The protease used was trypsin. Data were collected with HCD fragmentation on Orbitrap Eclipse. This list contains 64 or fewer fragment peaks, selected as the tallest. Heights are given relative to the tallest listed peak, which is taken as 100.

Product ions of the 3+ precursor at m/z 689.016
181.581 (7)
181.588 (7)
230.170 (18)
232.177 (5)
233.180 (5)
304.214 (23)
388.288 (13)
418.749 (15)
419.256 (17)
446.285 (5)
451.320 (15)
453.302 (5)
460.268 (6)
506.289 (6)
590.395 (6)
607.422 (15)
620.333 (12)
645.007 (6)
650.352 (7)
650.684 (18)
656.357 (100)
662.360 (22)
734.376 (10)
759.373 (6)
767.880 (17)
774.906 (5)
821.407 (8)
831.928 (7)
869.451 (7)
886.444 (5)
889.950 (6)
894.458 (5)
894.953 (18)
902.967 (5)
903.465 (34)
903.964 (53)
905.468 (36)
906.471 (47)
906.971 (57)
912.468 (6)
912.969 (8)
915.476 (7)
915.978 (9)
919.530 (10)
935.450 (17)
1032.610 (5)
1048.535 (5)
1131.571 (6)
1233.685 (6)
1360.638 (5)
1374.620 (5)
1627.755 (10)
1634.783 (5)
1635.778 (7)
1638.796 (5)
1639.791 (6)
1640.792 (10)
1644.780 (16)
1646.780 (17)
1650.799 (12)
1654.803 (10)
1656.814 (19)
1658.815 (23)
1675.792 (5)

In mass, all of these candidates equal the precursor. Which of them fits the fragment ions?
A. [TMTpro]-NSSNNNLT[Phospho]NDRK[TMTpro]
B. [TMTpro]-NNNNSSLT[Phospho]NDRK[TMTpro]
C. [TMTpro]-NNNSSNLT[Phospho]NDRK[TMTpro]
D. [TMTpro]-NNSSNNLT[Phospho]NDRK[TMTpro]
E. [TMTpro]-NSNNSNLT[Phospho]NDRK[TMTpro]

E
b and y ions matched: 10 for A, 8 for B, 10 for C, 10 for D and 12 for E.

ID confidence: 0.99
Peak identities:
ion	m/z
y2(2+)	304.214
y4(2+)	418.749
b1	419.256
y1	451.320
y5-H3PO4(2+)	460.268
b2	506.289
y2-NH3	590.395
y2	607.422
b3	620.333
parent-H3PO4(3+)	656.357
b4	734.376
y11-H3PO4(2+)	774.906
b5	821.407
y5-H3PO4	919.530
b6	935.450
y6-H3PO4	1032.610
b7	1048.535
b8-H3PO4	1131.571
y8-H3PO4	1233.685
b10-H3PO4	1360.638
y11	1646.780